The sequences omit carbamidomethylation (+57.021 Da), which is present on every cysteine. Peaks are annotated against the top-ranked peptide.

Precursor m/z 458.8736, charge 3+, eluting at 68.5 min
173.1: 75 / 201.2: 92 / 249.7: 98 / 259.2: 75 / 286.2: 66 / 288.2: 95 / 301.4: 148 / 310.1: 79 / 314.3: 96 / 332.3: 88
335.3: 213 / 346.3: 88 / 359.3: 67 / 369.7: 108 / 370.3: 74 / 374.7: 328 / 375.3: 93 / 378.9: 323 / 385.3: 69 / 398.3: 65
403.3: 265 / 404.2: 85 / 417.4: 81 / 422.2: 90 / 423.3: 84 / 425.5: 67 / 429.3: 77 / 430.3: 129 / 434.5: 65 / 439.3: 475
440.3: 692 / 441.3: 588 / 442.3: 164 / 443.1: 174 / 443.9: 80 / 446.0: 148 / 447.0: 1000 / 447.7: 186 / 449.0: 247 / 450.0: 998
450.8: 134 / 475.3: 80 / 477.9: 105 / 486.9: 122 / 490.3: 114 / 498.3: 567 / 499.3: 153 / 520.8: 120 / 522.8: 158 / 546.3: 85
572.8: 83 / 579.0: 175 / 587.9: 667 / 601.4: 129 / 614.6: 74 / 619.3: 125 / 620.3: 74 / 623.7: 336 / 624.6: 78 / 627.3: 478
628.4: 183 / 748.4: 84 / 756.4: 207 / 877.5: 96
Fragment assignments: 173.1: a2, 201.2: b2, 249.7: y4++, 301.4: b6-H2O++, 310.1: b6++, 314.3: b3-H2O or y5++, 332.3: b3, 335.3: y3, 374.7: b7++, 378.9: y6++, 385.3: b4-H2O, 403.3: b4, 404.2: b4 13C, 430.3: b8-H2O++, 434.5: y7-H2O++, 439.3: b8++, 486.9: y8++, 490.3: b5, 498.3: y4, 499.3: y4 13C, 520.8: b9++, 587.9: y10++, 619.3: b6, 627.3: y5, 628.4: y5 13C, 748.4: b7, 756.4: y6, 877.5: b8
Suggested sequence: SLMASEEEYSTK
Assignment confidence: secure, 99%
PTMs: none | Calculated mass: 1373.6021 Da | Precursor error: -2.2 ppm | Explained intensity: 44% | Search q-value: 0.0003 | Residues the ladder does not order: S1-L2, S10-K12

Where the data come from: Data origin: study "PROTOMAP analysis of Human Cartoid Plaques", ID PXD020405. Source organism: Homo sapiens. Recorded for this sample: material: carotid atherosclerotic plaque tissue; clinical group: carotid atherosclerosis; method: SDS-PAGE in-gel tryptic digest, label-free LC-MS/MS; fraction: gel band 14. The protease used was trypsin. Dissociation method: CID. Fragment masses are of low resolution, good to about 0.5 m/z.